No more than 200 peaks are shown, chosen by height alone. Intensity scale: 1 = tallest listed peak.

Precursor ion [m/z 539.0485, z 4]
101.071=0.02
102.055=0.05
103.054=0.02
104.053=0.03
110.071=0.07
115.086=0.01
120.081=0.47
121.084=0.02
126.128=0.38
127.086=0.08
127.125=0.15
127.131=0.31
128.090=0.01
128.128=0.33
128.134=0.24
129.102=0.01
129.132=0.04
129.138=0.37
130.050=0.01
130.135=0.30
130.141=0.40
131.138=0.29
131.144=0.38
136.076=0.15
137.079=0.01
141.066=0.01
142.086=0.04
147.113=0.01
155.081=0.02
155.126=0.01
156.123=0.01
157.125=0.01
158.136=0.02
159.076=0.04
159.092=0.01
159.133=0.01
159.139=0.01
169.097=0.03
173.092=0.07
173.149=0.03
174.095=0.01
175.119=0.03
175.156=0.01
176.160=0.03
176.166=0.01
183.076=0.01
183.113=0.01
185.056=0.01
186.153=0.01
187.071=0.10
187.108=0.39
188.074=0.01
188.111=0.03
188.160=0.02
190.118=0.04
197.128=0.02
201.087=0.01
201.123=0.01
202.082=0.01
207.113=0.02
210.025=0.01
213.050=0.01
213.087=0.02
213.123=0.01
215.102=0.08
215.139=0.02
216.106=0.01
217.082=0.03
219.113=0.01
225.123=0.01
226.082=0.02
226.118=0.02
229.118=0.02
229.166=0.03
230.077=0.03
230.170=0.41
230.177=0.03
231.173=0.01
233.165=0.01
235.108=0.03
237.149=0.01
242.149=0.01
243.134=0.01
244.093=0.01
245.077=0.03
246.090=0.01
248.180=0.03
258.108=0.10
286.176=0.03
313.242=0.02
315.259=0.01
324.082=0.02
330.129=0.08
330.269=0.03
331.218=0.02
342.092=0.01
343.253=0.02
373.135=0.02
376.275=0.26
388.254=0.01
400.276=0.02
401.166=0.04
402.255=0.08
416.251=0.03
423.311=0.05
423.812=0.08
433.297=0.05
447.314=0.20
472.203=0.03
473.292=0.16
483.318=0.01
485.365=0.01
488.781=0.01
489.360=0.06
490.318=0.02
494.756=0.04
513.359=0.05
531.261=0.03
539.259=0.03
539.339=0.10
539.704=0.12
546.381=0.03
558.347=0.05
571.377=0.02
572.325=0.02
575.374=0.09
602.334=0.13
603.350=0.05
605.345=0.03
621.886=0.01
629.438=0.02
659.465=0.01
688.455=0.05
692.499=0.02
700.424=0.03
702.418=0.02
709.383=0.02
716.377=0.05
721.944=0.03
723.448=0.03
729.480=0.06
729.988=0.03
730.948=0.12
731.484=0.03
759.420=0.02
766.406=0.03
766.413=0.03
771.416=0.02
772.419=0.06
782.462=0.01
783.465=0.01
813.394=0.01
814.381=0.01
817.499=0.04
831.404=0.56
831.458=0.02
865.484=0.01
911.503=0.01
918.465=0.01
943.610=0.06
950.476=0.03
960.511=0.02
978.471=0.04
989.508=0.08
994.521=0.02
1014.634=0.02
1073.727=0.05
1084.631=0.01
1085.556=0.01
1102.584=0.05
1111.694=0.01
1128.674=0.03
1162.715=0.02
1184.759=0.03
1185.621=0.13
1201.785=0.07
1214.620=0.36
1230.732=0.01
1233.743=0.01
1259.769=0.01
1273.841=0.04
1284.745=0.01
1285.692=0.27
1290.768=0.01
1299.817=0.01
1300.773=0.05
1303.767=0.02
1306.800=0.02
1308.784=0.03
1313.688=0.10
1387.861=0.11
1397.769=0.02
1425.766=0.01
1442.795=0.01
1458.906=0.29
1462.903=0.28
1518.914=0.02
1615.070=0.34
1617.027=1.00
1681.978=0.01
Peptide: DVDAAYMNK[TMT6plex]VELQAK[TMT6plex]
Confidence in the match: 0.99
Close rivals: none found
PTMs: a TMT 6/10/11-plex tag on K9 and a TMT 6/10/11-plex tag on K15; Monoisotopic mass: 2152.1604 Da; Explained intensity: 40%; Backbone bonds with an ion: 11 of 14; Neutral mass: 2152.165 Da
Interpreted peaks: 101.07 [immonium Q] | 102.06 [immonium E] | 104.05 [immonium M] | 126.13 [reporter ion] | 127.13 [reporter ion] | 127.13 [reporter ion] | 128.13 [reporter ion] | 128.13 [reporter ion] | 129.13 [reporter ion] | 129.14 [reporter ion] | 130.14 [reporter ion] | 130.14 [reporter ion] | 131.14 [reporter ion] | 131.14 [reporter ion] | 136.08 [immonium Y] | 137.08 [immonium Y iso1] | 187.11 [a2] | 188.11 [a2 iso1] | 215.10 [b2] | 216.11 [b2 iso1] | 230.17 [cleaved tag] | 231.17 [cleaved tag iso1] | 330.13 [b3] | 376.28 [y1] | 401.17 [b4] | 447.31 [y2] | 472.20 [b5] | 558.35 [y3-NH3] | 575.37 [y3] | 688.46 [y4] | 817.50 [y5] | 1387.86 [y8] | 1518.91 [y9] | 1681.98 [y10]

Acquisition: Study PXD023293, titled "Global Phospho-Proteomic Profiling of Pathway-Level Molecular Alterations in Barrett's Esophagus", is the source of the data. This sample is of Homo sapiens origin. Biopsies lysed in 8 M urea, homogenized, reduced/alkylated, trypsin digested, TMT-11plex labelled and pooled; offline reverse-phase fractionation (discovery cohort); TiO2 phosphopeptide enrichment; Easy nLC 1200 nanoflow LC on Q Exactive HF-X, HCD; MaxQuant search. The protease here was trypsin. MS used: Q Exactive HF-X. Fragment m/z values are singly charged equivalents where a charge could be assigned, and as recorded otherwise.